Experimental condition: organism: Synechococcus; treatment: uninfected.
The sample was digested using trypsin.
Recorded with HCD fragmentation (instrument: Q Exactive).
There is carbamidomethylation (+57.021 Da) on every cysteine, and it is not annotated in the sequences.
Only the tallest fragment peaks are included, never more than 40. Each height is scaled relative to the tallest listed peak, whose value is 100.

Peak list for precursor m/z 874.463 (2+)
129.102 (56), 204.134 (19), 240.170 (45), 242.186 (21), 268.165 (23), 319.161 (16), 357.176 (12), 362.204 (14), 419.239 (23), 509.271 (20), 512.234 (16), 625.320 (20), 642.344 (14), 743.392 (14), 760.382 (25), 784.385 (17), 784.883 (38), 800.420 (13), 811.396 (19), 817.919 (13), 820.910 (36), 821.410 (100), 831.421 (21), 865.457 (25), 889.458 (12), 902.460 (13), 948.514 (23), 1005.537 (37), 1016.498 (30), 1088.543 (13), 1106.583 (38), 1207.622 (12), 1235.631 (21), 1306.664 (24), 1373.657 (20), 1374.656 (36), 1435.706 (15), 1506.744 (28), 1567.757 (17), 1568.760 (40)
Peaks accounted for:
y(4) 362.20
y(5) 509.27
y(10) 948.51
y(11) 1005.54
y(12) 1106.58
y(13) 1235.63
y(14) 1306.66
y(15) 1435.71
y(16) 1506.74
y(17)^2 817.92
b(2) 242.19
b(6) 642.34
b(7) 743.39
b(8) 800.42
y(1)-H2O 129.10
b(6)-NH3 625.32
p-H2O^2 865.46
Candidate sequences:
  LKAEAETGPSGVVFGGTK - 99%
Chemical formula: C77H126N20O26
Share of listed intensity explained: 40%
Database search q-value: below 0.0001
Measured neutral mass: 1746.911 Da
Residues the ladder does not order: P9-V13, G15-K18